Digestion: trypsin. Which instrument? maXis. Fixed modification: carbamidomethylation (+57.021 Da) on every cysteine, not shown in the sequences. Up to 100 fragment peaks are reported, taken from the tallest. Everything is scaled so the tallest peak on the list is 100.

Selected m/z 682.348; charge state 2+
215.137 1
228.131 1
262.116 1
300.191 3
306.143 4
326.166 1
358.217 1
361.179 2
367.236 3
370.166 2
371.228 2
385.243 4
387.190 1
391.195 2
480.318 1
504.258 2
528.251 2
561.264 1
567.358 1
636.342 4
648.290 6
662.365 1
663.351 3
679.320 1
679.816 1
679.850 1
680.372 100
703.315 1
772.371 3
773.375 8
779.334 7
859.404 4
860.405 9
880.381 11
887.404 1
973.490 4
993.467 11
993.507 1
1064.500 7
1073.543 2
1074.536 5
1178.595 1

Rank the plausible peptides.
* SVLALTMSAEGER	99%

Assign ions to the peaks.
mz,ion
300.19,b3
361.18,y3
371.23,b4
561.26,y5
648.29,y6
779.33,y7
880.38,y8
993.47,y9
1064.50,y10

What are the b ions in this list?
b3 and b4.

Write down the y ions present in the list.
y3, y5, y6, y7, y8, y9 and y10.

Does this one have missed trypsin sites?
None.

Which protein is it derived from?
26S proteasome non-ATPase regulatory subunit 2 homolog B (RPN1B, Q6XJG8), residues 121 to 133; it is shared, with other genes numbering 2.